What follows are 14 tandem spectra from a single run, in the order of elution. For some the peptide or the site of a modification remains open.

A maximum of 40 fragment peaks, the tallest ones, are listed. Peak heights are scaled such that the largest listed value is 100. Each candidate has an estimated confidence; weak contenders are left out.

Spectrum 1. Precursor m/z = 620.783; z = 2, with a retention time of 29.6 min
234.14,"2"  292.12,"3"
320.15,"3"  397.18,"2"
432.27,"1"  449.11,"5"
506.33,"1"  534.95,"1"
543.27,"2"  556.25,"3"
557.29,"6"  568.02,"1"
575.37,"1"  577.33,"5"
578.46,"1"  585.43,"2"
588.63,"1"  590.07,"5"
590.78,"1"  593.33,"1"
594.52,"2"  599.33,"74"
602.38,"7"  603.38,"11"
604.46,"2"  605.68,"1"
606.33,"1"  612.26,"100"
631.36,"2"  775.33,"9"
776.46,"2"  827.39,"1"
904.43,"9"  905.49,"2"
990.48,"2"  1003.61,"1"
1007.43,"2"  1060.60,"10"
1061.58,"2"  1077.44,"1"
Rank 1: [+43.0058]-HGVEGSYAYSK (0.90)
Modifications: carbamylation on the N-terminus
Calculated monoisotopic mass: 1239.5520 Da
Share of listed intensity explained: 51%
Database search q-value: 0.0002
Protein match: 5-dehydro-2-deoxygluconokinase (iolC, P42414)
Species: Bacillus subtilis
Observed mass: 1239.551 Da
Fragment assignments: 612.26 (precursor-H2O++) | 1060.60 (y10+) | 775.33 (y7+) | 904.43 (y8+) | 449.11 (b4-NH3+) | 320.15 (b3-NH3+) | 234.14 (y2+) | 1007.43 (b9+) | 776.46 (y7+ 13C) | 1061.58 (y10+ 13C) | 905.49 (y8+ 13C) | 397.18 (y3+)

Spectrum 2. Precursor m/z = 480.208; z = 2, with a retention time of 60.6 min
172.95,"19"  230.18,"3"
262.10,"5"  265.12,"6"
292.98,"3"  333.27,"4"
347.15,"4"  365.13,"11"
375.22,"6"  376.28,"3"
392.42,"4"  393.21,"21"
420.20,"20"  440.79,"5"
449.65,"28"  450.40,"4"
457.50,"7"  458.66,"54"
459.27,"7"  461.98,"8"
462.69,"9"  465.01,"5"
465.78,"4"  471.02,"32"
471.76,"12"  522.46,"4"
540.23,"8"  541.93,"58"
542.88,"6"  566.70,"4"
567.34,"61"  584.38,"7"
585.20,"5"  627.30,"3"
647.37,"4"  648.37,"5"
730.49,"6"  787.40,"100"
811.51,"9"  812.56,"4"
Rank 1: [+43.0058]-EGYFSADK (0.85)
Modifications: carbamylation on the N-terminus
Calculated monoisotopic mass: 958.4032 Da
Share of listed intensity explained: 53%
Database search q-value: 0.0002
Protein match: (R,R)-butanediol dehydrogenase (bdhA, O34788)
Species: Bacillus subtilis
Observed mass: 958.401 Da
Fragment assignments: 787.40 (y7+) | 567.34 (y5+) | 471.02 (precursor-H2O++) | 393.21 (b3+) | 420.20 (y4+) | 172.95 (b1+) | 365.13 (a3+) | 540.23 (b4+) | 375.22 (b3-H2O+) | 730.49 (y6+) | 262.10 (y2+) | 333.27 (y3+) | 627.30 (b5+) | 230.18 (b2+)

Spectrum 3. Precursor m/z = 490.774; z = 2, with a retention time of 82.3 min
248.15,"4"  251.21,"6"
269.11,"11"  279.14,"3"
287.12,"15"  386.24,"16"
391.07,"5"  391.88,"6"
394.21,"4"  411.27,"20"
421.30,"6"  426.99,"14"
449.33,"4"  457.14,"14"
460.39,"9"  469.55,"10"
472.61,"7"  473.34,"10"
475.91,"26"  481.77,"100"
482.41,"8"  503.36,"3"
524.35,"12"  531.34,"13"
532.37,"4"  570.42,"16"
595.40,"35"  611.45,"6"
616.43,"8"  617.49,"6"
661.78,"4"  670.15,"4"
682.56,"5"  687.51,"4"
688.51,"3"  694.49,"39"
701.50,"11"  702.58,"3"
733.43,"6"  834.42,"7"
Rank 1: [+43.0058]-GSVVALYTK (0.90)
Modifications: carbamylation on the N-terminus
Calculated monoisotopic mass: 979.5338 Da
Share of listed intensity explained: 61%
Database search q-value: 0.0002
Protein match: Surfactin synthase subunit 3 (srfAC, Q08787)
Species: Bacillus subtilis
Observed mass: 979.533 Da
Fragment assignments: 481.77 (precursor-H2O++) | 694.49 (y6+) | 595.40 (y5+) | 411.27 (y3+) | 570.42 (b6+) | 386.24 (b4+) | 287.12 (b3+) | 457.14 (b5+) | 524.35 (y4+) | 269.11 (b3-H2O+) | 834.42 (b8+) | 733.43 (b7+) | 248.15 (y2+) | 394.21 (y3-NH3+)

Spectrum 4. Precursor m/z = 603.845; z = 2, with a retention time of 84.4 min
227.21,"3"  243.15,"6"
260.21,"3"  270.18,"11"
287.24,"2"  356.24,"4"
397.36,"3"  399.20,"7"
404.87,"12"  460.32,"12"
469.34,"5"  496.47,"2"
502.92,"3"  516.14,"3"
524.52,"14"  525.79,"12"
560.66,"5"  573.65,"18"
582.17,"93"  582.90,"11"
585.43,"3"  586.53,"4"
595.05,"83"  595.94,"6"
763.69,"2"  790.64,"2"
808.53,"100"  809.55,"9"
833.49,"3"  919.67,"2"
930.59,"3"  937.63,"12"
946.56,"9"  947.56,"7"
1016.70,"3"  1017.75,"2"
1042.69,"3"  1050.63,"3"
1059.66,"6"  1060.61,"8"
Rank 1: [+43.0058]-LLEPSQVHLK (0.85)
Modifications: carbamylation on the N-terminus
Calculated monoisotopic mass: 1205.6768 Da
Share of listed intensity explained: 61%
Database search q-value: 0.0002
Protein match: Uncharacterized protein YvyC (yvyC, P39737)
Species: Bacillus subtilis
Observed mass: 1205.675 Da
Fragment assignments: 808.53 (y7+) | 595.05 (precursor-H2O++) | 460.32 (y8-H2O++) | 404.87 (y7++) | 937.63 (y8+) | 525.79 (y9++) | 270.18 (b2+) | 809.55 (y7+ 13C) | 1060.61 (b9+) | 947.56 (b8+) | 399.20 (b3+) | 243.15 (y2-NH3+) | 469.34 (y8++) | 356.24 (y6++) | 397.36 (y3+) | 1050.63 (y9+) | 260.21 (y2+) | 930.59 (b8-NH3+) | 1042.69 (b9-H2O+)

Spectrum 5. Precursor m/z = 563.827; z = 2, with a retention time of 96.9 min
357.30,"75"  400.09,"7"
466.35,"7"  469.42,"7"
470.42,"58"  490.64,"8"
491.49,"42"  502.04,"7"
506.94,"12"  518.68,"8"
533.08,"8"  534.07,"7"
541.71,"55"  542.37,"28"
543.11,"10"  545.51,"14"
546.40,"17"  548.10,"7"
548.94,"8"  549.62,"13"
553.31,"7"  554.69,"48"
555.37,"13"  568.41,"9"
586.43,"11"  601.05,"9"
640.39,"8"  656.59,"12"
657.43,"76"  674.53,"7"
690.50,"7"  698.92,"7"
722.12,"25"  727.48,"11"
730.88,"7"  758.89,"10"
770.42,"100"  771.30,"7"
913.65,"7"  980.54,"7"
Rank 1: [+43.0058]-AVGESVAIPLK (0.90)
Modifications: carbamylation on the N-terminus
Calculated monoisotopic mass: 1125.6394 Da
Share of listed intensity explained: 56%
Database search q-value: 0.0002
Protein match: UDP-glucose 4-epimerase (galE, P55180)
Species: Bacillus subtilis
Observed mass: 1125.639 Da
Fragment assignments: 770.42 (b8+) | 657.43 (b7+) | 357.30 (y3+) | 470.42 (y4+) | 554.69 (precursor-H2O++) | 506.94 (y10++) | 727.48 (y7+) | 586.43 (b6+) | 568.41 (b6-H2O+) | 640.39 (y6+ or b7-NH3+) | 980.54 (b10+) | 913.65 (y9+) | 469.42 (b5-H2O+) | 771.30 (b8+ 13C)

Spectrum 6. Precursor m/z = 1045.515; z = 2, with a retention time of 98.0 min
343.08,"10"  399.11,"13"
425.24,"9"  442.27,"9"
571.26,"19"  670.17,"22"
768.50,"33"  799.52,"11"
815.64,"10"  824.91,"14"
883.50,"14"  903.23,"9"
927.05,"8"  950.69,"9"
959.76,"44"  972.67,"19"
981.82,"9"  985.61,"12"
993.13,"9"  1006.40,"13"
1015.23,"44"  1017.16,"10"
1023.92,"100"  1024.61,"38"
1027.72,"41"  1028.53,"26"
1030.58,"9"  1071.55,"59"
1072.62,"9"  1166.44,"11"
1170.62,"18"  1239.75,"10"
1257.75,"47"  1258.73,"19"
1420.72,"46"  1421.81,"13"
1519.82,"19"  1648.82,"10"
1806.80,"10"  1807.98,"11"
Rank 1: [+43.0058]-ELGVEVYSVSTDTHFVHK (0.85)
Modifications: carbamylation on the N-terminus
Calculated monoisotopic mass: 2089.0116 Da
Share of listed intensity explained: 53%
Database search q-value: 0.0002
Protein match: Alkyl hydroperoxide reductase C (ahpC, P80239)
Species: Bacillus subtilis
Observed mass: 2089.015 Da
Fragment assignments: 1071.55 (y9+) | 1257.75 (y11+) | 1420.72 (y12+) | 959.76 (y17++) | 768.50 (y6+) | 972.67 (b17++) | 571.26 (b5+) | 1258.73 (y11+ 13C) | 1519.82 (y13+) | 1170.62 (y10+) | 883.50 (y7+) | 824.91 (y14++) | 1421.81 (y12+ 13C) | 1807.98 (b16+ 13C) | 343.08 (b3+) | 1648.82 (y14+) | 1806.80 (b16+) | 425.24 (b4-NH3+) | 442.27 (b4+) | 903.23 (y16++) | 1072.62 (y9+ 13C) | 950.69 (y17-H2O++)

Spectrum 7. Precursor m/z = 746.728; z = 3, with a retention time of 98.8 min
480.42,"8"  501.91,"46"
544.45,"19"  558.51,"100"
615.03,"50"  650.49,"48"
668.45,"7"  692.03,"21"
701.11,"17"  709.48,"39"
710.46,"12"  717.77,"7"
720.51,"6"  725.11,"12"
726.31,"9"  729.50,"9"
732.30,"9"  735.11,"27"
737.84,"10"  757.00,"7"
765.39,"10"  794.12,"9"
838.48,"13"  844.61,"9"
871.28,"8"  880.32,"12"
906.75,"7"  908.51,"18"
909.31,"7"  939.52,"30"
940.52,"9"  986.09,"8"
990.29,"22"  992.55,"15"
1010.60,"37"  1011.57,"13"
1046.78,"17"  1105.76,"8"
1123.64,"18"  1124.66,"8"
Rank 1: [+43.0058]-RFHAIGYNILATEGTAGYLK (0.65)
Observed mass: 2237.162 Da
Fragment assignments: 558.51 (b9++) | 615.03 (b10++) | 650.49 (b11++) | 501.91 (b8++) | 709.48 (y7+) | 1010.60 (y10+) | 939.52 (y9+) | 990.29 (b18++) | 908.51 (b17++) | 1123.64 (y11+) | 701.11 (b12++) | 1046.78 (b19++) | 992.55 (y10-H2O+) | 838.48 (y8+) | 1011.57 (y10+ 13C) | 880.32 (b16++) | 710.46 (y7+ 13C) | 765.39 (b13++) | 794.12 (b14++) | 940.52 (y9+ 13C) | 844.61 (b15++) | 1124.66 (y11+ 13C) | 480.42 (y4+) | 668.45 (b5+)

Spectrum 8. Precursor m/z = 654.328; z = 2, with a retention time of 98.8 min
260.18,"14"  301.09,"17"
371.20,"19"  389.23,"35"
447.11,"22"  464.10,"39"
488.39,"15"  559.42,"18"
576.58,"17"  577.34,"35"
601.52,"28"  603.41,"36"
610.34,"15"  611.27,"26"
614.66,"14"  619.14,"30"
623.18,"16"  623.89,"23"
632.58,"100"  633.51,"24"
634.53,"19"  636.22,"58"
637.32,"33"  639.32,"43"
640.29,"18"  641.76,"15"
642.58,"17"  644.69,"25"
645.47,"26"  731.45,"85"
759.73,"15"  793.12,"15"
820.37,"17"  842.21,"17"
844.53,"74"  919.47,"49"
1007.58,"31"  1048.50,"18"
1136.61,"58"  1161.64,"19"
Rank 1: [+43.0058]-QEYLQDVELK (0.90)
Modifications: carbamylation on the N-terminus
Calculated monoisotopic mass: 1306.6405 Da
Share of listed intensity explained: 52%
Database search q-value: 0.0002
Protein match: Glutamine--fructose-6-phosphate aminotransferase [isomerizing] (glmS, P0CI73)
Species: Bacillus subtilis
Observed mass: 1306.641 Da
Fragment assignments: 731.45 (y6+) | 844.53 (y7+) | 1136.61 (y9+) | 919.47 (b7+) | 464.10 (b3+) | 603.41 (y5+) | 389.23 (y3+) | 577.34 (b4+) | 1007.58 (y8+) | 645.47 (precursor-H2O++) | 447.11 (b3-NH3+) | 371.20 (y3-H2O+) | 1161.64 (b9+) | 1048.50 (b8+) | 559.42 (b4-H2O+) | 820.37 (b6+) | 301.09 (b2+) | 488.39 (y4+) | 260.18 (y2+)

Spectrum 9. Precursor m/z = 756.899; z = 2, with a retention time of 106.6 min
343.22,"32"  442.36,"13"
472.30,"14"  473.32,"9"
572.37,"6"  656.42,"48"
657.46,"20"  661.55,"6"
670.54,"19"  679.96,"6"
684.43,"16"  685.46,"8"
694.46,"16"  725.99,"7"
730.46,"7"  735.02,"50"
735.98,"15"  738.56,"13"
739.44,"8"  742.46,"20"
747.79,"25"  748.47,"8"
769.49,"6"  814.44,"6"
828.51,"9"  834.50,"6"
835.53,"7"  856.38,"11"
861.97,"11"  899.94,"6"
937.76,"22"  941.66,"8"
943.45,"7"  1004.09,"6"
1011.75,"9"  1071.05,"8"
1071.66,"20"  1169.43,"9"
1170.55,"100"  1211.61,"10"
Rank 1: [+43.0058]-TVEQAIEEGAVPVK (0.85)
Modifications: carbamylation on the N-terminus
Calculated monoisotopic mass: 1511.7831 Da
Share of listed intensity explained: 36%
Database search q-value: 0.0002
Protein match: Benzaldehyde dehydrogenase YfmT (yfmT, O06478)
Species: Bacillus subtilis
Observed mass: 1511.783 Da
Fragment assignments: 1170.55 (b11+) | 343.22 (y3+) | 747.79 (precursor-H2O++) | 1071.66 (b10+) | 442.36 (y4+) | 828.51 (y8+) | 941.66 (y9+) | 943.45 (b8+) | 572.37 (b5+) | 814.44 (b7+)

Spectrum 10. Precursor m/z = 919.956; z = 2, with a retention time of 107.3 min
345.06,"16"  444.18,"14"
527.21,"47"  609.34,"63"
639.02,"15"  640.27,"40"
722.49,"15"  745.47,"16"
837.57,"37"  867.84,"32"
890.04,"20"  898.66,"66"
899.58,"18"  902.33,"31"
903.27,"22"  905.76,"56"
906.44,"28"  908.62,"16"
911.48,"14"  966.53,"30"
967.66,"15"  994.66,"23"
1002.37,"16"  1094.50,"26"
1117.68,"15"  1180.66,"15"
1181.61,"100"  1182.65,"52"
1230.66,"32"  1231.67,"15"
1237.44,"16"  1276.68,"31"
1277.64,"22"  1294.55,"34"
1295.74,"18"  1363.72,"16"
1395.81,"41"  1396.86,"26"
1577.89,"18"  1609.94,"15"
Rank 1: [+57.0215]-TADVTLSQEDISFIDK (0.75)
Observed mass: 1837.897 Da
Fragment assignments: 1181.61 (y10+) | 609.34 (y5+) | 1182.65 (y10+ 13C) | 527.21 (b5-H2O+) | 1395.81 (y12+) | 640.27 (b6-H2O+) | 837.57 (y7+) | 1294.55 (y11+) | 1230.66 (b11+) | 966.53 (y8+) | 1094.50 (y9+) | 1396.86 (y12+ 13C) | 1577.89 (b14+) | 1295.74 (y11+ 13C) | 745.47 (b7+) | 345.06 (b3+) | 1002.37 (b9+) | 639.02 (y11-H2O++) | 967.66 (y8+ 13C) | 1231.67 (b11+ 13C) | 1609.94 (y14+) | 722.49 (y6+) | 1117.68 (b10+) | 444.18 (b4+)

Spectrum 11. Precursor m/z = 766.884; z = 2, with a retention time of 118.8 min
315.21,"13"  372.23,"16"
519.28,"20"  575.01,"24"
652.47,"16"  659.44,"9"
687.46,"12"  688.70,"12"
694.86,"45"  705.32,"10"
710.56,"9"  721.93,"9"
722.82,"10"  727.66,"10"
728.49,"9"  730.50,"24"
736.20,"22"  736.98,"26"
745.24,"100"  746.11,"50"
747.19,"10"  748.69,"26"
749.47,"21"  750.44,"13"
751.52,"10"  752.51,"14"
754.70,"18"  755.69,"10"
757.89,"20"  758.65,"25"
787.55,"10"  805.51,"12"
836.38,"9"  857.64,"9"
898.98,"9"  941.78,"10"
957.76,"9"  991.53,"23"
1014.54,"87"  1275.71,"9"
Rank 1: [+43.0058]-TIGGFPEAVAEAAEK (0.40)
Observed mass: 1531.753 Da
Fragment assignments: 745.24 (b7+) | 1014.54 (y10+) | 746.11 (b7+ 13C) | 694.86 (y14++) | 757.89 (precursor-H2O++) | 519.28 (b5+) | 372.23 (b4+) | 315.21 (b3+) | 1275.71 (y13+)

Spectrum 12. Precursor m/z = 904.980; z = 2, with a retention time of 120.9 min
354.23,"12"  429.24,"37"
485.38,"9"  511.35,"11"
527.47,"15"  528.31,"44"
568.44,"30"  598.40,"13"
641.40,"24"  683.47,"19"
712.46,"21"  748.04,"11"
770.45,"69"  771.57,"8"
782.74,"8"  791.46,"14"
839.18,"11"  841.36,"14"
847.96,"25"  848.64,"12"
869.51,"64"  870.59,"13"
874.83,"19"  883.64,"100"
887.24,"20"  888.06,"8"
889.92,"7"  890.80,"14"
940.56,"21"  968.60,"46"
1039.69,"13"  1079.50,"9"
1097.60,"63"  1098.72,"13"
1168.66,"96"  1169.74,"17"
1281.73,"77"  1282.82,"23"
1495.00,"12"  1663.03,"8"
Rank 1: [+43.0058]-ALSGGVIAEVVSDGNHLK (0.90)
Modifications: carbamylation on the N-terminus
Calculated monoisotopic mass: 1807.9428 Da
Share of listed intensity explained: 78%
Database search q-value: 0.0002
Protein match: Putative NADP-dependent oxidoreductase YfmJ (yfmJ, O34812)
Species: Bacillus subtilis
Observed mass: 1807.945 Da
Fragment assignments: 1168.66 (y11+) | 1281.73 (y12+) | 770.45 (y7+) | 869.51 (y8+) | 1097.60 (y10+) | 968.60 (y9+) | 528.31 (b6+) | 429.24 (b5+) | 568.44 (y5+) | 847.96 (y17++) | 641.40 (b7+) | 1282.82 (y12+ 13C) | 712.46 (b8+) | 940.56 (b10+) | 683.47 (y6+) | 1169.74 (y11+ 13C) | 841.36 (b9+) | 791.46 (y16++) | 1098.72 (y10+ 13C) | 870.59 (y8+ 13C) | 1039.69 (b11+) | 1495.00 (y15+) | 354.23 (b4-H2O+) | 511.35 (y4+) | 748.04 (y15++) | 839.18 (y17-H2O++) | 771.57 (y7+ 13C) | 1663.03 (b17+) | 782.74 (y16-H2O++)

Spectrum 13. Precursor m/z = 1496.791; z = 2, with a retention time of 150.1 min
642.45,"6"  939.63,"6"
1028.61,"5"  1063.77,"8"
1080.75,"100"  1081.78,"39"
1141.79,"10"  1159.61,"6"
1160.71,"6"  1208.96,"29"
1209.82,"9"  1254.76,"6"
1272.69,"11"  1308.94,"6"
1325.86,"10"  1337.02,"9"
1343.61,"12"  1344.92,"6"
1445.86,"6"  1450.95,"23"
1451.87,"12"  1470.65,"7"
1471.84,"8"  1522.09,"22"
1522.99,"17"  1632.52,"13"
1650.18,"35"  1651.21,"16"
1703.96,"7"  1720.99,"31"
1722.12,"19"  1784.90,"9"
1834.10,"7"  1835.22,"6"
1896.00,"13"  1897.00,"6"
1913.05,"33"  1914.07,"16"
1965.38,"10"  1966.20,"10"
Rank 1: N[+0.9840]NILSQASQAMLAQANQQPQNVLQLLR (0.55) / NN[+0.9840]ILSQASQAMLAQANQQPQNVLQLLR (0.20) / NNILSQ[+0.9840]ASQAMLAQANQQPQNVLQLLR (0.05)
Protein match: Flagellin (hag, P02968)
Species: Bacillus subtilis
Observed mass: 2991.567 Da
Fragment assignments, assuming the first: 1080.75 (y9+) | 1081.78 (y9+ 13C) | 1650.18 (y14+) | 1913.05 (b18+) | 1720.99 (y15+) | 1208.96 (y10+) | 1450.95 (y12+) | 1522.09 (y13+) | 1722.12 (y15+ 13C) | 1522.99 (y13+ 13C) | 1914.07 (b18+ 13C) | 1651.21 (y14+ 13C) | 1896.00 (b18-NH3+) | 1343.61 (b13+) | 1451.87 (y12+ 13C) | 1272.69 (b12+) | 1966.20 (y17+ 13C) | 1141.79 (b11-H2O+) | 1965.38 (y17+) | 1325.86 (b13-H2O+ or y24++) | 1337.02 (y11+) | 1784.90 (b17+) | 1209.82 (y10+ 13C) | 1471.84 (b14+) | 1063.77 (y9-NH3+) | 1834.10 (y16+) | 1703.96 (y15-NH3+) | 1159.61 (b11+) | 1835.22 (y16+ 13C) | 939.63 (b9-H2O+) | 642.45 (y5+) | 1254.76 (b12-H2O+) | 1897.00 (b18-NH3+ 13C) | 1028.61 (b10+)

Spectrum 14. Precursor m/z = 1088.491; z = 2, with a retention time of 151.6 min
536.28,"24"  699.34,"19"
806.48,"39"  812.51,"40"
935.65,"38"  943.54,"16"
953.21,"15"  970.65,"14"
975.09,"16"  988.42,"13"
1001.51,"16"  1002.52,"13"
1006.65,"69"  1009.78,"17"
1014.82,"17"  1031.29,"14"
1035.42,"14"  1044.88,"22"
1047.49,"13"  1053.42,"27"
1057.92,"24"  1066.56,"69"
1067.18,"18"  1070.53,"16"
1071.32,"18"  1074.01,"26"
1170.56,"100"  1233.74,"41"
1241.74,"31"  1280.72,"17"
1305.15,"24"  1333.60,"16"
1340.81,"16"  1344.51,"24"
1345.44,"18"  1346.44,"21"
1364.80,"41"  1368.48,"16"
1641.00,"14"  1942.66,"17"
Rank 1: [+43.0058]-EAYEYIMNLAENETDLSK (0.90)
Modifications: carbamylation on the N-terminus
Calculated monoisotopic mass: 2174.9678 Da
Share of listed intensity explained: 46%
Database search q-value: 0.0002
Protein match: Chemotaxis protein CheV (cheV, P37599)
Species: Bacillus subtilis
Observed mass: 2174.967 Da
Fragment assignments: 1170.56 (b9+) | 1006.65 (y9+) | 1364.80 (y12+) | 1233.74 (y11+) | 812.51 (b6+) | 806.48 (y7+) | 935.65 (y8+) | 1241.74 (b10+) | 536.28 (b4+) | 699.34 (b5+) | 943.54 (b7+) | 1641.00 (y14+)

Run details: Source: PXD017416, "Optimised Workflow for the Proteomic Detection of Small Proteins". Sample from Bacillus subtilis subsp. subtilis str. 168. Recorded for this sample: strain: 168 trp+; material: cells; extract: Lys-C digest; method: LTQ Orbitrap Elite, CID. The method of fragmentation was CID. Low-resolution MS/MS; allow 0.5 m/z on fragment masses.